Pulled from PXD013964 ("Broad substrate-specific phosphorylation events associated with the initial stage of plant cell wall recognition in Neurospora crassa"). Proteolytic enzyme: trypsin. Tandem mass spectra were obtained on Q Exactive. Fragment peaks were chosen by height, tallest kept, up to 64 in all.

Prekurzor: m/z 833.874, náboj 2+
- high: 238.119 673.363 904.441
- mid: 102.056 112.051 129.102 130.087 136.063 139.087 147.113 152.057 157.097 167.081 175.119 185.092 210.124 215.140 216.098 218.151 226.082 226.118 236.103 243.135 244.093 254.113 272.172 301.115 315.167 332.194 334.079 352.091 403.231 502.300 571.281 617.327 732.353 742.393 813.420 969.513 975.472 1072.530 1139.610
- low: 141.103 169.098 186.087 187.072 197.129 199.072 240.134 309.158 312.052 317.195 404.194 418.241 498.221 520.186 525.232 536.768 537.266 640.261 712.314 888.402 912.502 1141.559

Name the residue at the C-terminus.
Arginine, symbol R.

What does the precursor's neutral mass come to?
Taking the proton mass 1.00728 off the m/z and then multiplying by 2 gives 1665.733 Da.

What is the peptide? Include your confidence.
NEGEGLGVAS(+79.97)PGTTAAR 0.99

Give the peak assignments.
imm. E = 102.056 | y1 = 175.119 | a2 = 216.098 | b2-H2O = 226.082 | b2 = 244.093 | b3 = 301.115 | y3 = 317.195 | y4 = 418.241 | b7-NH3 = 640.261 | y7 = 673.363 | y9-H3PO4 = 813.420 | y11-H3PO4 = 969.513 | y13-H3PO4 = 1139.610
Likely interfering peptide: ELPS(+79.97)SPAATDDVANAK (2+), giving y1 = 147.113 | y2 = 218.151 | b2 = 243.135 | y3 = 332.194 | y4 = 403.231 | y5 = 502.300 | y6 = 617.327 | y7 = 732.353 | y9 = 904.441 | y10 = 975.472 | y11 = 1072.530